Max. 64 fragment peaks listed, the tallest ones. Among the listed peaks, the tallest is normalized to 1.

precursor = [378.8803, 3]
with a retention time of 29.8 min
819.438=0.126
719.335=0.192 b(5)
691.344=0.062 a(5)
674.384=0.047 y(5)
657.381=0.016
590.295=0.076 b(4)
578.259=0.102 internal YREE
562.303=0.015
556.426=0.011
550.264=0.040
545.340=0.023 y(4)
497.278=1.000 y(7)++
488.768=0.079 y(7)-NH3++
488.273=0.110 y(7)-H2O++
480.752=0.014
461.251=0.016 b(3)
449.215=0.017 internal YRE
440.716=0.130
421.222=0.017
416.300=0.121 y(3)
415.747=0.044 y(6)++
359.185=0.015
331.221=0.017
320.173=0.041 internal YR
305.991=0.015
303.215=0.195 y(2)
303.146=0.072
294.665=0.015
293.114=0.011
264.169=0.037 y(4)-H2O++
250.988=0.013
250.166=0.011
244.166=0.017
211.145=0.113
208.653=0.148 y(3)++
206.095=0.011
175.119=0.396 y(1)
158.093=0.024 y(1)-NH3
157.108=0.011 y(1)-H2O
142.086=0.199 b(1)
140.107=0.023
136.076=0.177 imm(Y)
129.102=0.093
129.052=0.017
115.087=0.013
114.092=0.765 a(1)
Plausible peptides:
* (+42.01)-VYREELKR (0.99)
Modified residues: acetylation on the N-terminus
Molecular formula: C50H83N15O15
Theoretical neutral mass: 1133.6193 Da
Observed mass: 1133.619 Da

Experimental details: The sample is from Homo sapiens. The protein sample was treated with trypsin for digestion. Fragmentation technique: HCD.